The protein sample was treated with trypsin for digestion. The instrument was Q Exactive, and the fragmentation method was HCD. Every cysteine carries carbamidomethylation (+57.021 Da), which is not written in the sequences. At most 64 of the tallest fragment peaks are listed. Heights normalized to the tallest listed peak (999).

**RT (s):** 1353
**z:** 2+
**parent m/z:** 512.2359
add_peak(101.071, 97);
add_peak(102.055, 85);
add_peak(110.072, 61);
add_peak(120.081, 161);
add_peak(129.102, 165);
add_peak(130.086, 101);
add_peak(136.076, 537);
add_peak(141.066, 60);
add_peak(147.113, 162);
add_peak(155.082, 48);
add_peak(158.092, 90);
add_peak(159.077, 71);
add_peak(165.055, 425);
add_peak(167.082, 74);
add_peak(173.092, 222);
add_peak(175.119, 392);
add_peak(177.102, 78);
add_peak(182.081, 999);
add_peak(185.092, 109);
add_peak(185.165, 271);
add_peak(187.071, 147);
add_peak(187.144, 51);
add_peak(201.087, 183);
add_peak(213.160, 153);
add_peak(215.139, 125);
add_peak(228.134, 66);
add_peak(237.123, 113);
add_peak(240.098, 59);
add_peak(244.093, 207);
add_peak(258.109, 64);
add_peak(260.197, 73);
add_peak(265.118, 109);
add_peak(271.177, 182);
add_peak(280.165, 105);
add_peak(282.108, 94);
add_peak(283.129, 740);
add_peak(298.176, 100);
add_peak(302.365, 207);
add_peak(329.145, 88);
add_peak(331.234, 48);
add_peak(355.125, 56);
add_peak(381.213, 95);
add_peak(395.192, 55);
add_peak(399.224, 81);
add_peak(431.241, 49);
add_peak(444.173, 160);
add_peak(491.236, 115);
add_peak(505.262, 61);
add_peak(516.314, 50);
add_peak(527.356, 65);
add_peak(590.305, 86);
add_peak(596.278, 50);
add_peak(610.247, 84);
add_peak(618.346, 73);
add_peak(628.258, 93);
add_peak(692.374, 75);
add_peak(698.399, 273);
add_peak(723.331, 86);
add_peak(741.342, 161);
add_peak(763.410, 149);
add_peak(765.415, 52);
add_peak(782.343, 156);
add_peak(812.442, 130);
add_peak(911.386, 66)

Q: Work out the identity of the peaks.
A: 182.081 y1, 283.129 y2, 201.087 b2, 329.145 b3, 444.173 b4, 628.258 b6, 741.342 b7, 265.118 y2-H2O, 610.247 b6-H2O, 723.331 b7-H2O, 173.092 a2, 280.165 internal PSI-H2O, 298.176 internal PSI, 399.224 internal PSIT, 101.071 Q immonium, 102.055 E immonium, 136.076 Y immonium

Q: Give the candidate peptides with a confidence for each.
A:
1. AEQDPSITY 0.99

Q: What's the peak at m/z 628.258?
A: Identity of m/z 628.258: b6 - the first 6 residues (AEQDPS), charge 1+.